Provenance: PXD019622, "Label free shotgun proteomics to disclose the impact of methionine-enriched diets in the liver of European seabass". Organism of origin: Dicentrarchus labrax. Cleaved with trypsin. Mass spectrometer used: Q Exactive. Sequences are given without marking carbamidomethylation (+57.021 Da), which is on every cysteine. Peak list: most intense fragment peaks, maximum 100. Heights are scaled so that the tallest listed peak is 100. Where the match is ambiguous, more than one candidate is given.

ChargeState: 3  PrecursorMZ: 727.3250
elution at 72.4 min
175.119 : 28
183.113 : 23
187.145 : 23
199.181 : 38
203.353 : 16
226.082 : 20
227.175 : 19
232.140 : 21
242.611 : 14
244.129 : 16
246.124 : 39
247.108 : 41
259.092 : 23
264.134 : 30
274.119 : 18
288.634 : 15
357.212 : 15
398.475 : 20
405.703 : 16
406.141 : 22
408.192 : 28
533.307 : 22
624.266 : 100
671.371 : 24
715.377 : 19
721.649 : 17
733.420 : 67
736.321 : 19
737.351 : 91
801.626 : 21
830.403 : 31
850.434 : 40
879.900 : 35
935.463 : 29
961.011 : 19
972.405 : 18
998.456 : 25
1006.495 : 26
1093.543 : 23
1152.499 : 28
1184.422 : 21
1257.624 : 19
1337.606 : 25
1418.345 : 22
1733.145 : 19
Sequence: QYMEEENYDKIISECTK, probability 0.90
Theoretical neutral mass: 2178.9449 Da; Matched intensity: 31%; Bond coverage: 4 of 16; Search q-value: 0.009; Order not fixed by the main ion series: Q1-K10, S13-E14, C15-K17
Assigned peaks:
264.134  a2
274.119  b2-H2O
357.212  internal-DKI
406.141  b3-NH3
408.192  y3
624.266  y5
721.649  prec-NH3³⁺
737.351  y6
850.434  y7
1184.422  b9-H2O